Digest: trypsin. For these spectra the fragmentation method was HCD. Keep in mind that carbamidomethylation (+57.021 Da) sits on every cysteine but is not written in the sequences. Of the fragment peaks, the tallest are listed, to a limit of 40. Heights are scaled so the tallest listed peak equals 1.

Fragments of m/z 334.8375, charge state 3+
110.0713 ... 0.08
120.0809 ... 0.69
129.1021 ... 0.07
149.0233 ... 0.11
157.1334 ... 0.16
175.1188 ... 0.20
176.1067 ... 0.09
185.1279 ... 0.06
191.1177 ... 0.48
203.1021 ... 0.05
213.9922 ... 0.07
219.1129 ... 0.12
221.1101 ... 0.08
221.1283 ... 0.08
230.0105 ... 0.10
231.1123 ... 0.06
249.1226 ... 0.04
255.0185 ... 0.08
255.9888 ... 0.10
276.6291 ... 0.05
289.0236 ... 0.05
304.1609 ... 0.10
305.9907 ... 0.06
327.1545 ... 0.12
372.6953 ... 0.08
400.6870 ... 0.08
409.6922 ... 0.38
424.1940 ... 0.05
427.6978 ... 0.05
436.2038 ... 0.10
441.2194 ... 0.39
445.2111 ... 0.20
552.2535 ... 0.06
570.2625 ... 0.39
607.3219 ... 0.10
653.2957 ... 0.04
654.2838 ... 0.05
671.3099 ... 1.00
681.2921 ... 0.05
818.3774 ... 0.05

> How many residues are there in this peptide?
The peptide is 8 residues long.

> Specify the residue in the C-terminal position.
Arginine (R)

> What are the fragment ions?
175.1188 (y1), 304.1609 (y2), 441.2194 (y3), 570.2625 (y4), 671.3099 (y5), 818.3774 (y6), 409.6922 (y6^2), 445.2111 (y7^2), 185.1279 (b2), 424.1940 (y3-17), 552.2535 (y4-18), 276.6291 (y4-18^2), 653.2957 (y5-18), 654.2838 (y5-17), 327.1545 (y5-18^2), 400.6870 (y6-18^2), 436.2038 (y7-18^2), 157.1334 (a2), 191.1177 (internal-AF-28), 219.1129 (internal-AF), 221.1283 (internal-FT-28), 231.1123 (internal-FT-18), 249.1226 (internal-FT), 110.0713 (imm H), 120.0809 (imm F)

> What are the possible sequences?
  IAFTEHER (prob. 0.99)

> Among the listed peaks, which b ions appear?
b2.

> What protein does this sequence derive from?
Metal transporter CNNM2 (CNNM2, Q9H8M5), residues 118 to 125.

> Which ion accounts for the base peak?
The annotation at m/z 671.3099 is y5, which stands for the last 5 residues (TEHER), charge 1+.